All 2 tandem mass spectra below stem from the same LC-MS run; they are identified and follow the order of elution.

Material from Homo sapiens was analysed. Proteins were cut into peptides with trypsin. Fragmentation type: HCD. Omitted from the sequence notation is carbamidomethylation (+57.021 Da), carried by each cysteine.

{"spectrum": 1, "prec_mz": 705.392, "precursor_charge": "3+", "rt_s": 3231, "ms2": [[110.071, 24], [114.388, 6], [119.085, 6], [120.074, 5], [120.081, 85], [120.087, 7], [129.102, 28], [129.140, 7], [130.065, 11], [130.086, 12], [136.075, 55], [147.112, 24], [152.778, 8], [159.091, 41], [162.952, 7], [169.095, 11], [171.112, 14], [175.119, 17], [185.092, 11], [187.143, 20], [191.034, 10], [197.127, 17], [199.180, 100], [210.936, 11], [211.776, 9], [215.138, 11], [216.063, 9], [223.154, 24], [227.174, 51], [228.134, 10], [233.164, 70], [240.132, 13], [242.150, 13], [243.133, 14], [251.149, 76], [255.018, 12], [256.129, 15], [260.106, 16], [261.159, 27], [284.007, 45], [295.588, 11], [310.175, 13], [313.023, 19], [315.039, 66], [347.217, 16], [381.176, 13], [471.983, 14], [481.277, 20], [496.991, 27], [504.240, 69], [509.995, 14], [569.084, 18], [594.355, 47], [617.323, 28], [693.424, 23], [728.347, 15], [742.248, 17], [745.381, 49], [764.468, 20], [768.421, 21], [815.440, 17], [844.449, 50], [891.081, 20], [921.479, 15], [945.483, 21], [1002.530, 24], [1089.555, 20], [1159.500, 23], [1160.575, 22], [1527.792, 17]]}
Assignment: IFPAALQLVASGTVQLGENGK with an M+1 precursor
Reliability: good
Taxon: Homo sapiens
Ions assigned:
120.08,Imm-F
129.10,y1-H2O
130.09,y1-NH3
147.11,y1
233.16,a2
240.13,PAA internal
261.16,b2
481.28,PAALQ internal
504.24,y5
594.36,PAALQL internal
617.32,y6
745.38,y7
844.45,y8
1089.56,y11

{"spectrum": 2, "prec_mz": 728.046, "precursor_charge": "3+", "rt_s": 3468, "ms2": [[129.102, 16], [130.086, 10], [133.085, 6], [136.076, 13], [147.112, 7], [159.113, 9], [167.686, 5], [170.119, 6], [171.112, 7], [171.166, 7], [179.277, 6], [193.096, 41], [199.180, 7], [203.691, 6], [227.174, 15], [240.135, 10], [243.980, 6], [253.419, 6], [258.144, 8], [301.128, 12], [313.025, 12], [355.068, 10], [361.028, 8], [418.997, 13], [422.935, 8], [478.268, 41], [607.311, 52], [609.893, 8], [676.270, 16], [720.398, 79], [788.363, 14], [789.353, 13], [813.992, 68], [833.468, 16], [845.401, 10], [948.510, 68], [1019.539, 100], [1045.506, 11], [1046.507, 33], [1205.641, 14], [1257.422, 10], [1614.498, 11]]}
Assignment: GYTNWAIGLSVADLIESMLK with an M+1 precursor
Reliability: good
Taxon: Homo sapiens
Ions assigned:
129.10,y1-H2O
130.09,y1-NH3
136.08,Imm-Y
147.11,y1
171.11,IG internal
193.10,a2
199.18,LI-CO internal
227.17,LI internal
240.14,GLS-H2O internal
258.14,GLS internal
301.13,NW internal
478.27,y4
607.31,y5
676.27,b6-NH3
720.40,y6
788.36,b7-H2O
789.35,b7-NH3
833.47,y7
845.40,b8-H2O
948.51,y8
1019.54,y9
1045.51,b10-H2O
1046.51,b10-NH3
1205.64,y11